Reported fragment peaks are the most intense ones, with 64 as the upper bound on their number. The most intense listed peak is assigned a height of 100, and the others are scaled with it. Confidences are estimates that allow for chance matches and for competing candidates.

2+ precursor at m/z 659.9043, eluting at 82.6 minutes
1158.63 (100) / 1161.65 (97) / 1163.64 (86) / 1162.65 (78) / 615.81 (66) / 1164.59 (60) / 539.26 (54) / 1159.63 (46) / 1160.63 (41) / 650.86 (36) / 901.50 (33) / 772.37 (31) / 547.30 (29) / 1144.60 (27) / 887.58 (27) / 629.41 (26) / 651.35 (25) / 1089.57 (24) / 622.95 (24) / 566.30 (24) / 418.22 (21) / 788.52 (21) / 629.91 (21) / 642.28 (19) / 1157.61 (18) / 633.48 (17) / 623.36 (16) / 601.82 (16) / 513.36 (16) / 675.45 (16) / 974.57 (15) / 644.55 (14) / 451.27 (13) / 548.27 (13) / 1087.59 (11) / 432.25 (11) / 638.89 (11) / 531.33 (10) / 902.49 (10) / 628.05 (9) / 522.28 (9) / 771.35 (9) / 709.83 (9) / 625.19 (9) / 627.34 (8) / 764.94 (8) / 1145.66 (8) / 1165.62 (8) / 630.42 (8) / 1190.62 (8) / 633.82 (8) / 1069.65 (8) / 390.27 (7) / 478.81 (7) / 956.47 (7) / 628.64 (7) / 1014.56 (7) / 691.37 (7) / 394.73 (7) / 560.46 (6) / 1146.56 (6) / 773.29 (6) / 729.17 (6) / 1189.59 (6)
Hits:
1) (tmtpro)-LEQLVSLGR (high)
Formula: C52[13C]7H104N14[15N]2O17
Monoisotopic mass: 1317.7941 Da
Precursor mass error: -0.0 ppm
Explained intensity: 29%
Backbone bonds with an ion: 8 of 8
Protein's organism: Streptomyces formicae
Neutral mass: 1317.794 Da
Stretches of unproven order: none
Peak annotations:
| m/z | ion |
|---|---|
| 650.86 | parent-H2O++ |
| 901.50 | y8+ |
| 772.37 | y7+ |
| 547.30 | b2+ |
| 1144.60 | b8+ |
| 887.58 | b5+ |
| 418.22 | b1+ |
| 788.52 | b4+ |
| 513.36 | y5-H2O+ |
| 675.45 | b3+ |
| 974.57 | b6+ |
| 644.55 | y6+ |
| 451.27 | y8++ |
| 548.27 | b2+ 13C |
| 1087.59 | b7+ |
| 432.25 | y4+ |
| 531.33 | y5+ |
| 902.49 | y8+ 13C |
| 771.35 | b4-NH3+ |
| 627.34 | y6-NH3+ |
| 1145.66 | b8+ 13C |
| 1069.65 | b7-H2O+ |
| 390.27 | a1+ |
| 956.47 | b6-H2O+ |
| 773.29 | y7+ 13C |

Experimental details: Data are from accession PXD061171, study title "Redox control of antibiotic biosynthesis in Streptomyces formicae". The biological source of the sample is Streptomyces formicae. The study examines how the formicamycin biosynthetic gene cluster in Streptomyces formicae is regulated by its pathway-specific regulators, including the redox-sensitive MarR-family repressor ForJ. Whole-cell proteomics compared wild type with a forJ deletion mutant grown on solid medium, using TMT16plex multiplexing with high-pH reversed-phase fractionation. Conditions of this sample: material: whole-cell biomass; medium: SFM agar; time: 5 days growth. Proteins were proteolysed with trypsin. How were the spectra acquired? On Orbitrap Eclipse, using CID. Expect fragment mass errors of up to 0.5 m/z.